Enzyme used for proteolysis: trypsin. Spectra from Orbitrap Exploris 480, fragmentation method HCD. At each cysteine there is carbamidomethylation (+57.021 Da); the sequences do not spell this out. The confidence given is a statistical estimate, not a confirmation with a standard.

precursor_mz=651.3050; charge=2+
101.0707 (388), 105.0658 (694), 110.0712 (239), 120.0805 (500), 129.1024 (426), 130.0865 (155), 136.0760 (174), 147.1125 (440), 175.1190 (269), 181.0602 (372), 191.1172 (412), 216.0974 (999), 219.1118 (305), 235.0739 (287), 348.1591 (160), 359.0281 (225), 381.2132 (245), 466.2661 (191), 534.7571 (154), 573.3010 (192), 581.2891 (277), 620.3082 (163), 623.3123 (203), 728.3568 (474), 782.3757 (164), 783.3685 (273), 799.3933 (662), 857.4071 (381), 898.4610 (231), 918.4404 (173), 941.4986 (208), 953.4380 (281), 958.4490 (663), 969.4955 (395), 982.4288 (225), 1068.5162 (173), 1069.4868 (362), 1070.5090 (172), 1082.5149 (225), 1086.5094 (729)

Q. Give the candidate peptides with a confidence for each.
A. SQQTEFAESFK
P(correct): 0.99

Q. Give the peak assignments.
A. {"147.1125": "y1", "381.2132": "y3", "581.2891": "y5", "728.3568": "y6", "857.4071": "y7", "958.4490": "y8", "1086.5094": "y9", "216.0974": "b2", "129.1024": "y1-H2O", "130.0865": "y1-NH3", "1069.4868": "y9-NH3", "534.7571": "y9-H2O^2+", "191.1172": "internal FA-CO", "219.1118": "internal FA", "101.0707": "Q immonium", "120.0805": "F immonium"}